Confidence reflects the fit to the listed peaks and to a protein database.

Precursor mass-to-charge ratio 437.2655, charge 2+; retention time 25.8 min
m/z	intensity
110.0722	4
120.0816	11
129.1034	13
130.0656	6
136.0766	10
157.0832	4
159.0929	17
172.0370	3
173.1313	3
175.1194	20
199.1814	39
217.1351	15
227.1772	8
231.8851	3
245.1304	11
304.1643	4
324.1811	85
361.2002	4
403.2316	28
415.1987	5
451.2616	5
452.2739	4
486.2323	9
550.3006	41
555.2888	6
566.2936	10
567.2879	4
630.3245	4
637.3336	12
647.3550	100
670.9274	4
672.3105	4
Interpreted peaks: 175.1194 -> y1 +R, 304.1643 -> y2 +E, 403.2316 -> y3 +V, 550.3006 -> y4 +F, 647.3550 -> y5 +P, 324.1811 -> y5^2, 227.1772 -> b2 +LL, 630.3245 -> y5-NH3, 199.1814 -> a2, 217.1351 -> internal PF-CO, 245.1304 -> internal PF, 120.0816 -> imm. F
Ranked matches:
* LLPFVER [0.99]
Modifications: none; Error: +5.1 ppm; Intensity explained: 74%; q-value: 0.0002; Taxon: Acididesulfobacillus acetoxydans; Residues whose order the peaks leave open: none

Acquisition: The sample derives from Acididesulfobacillus acetoxydans. Sample conditions: strain: DSM 29876; material: cells; medium: anoxic basal medium with glycerol and yeast extract; time: mid-exponential phase; treatment: nitrate as electron acceptor (20 mM nitrate). The peptides result from digestion with trypsin. Note that the data were acquired on Orbitrap Exploris 480 with HCD fragmentation.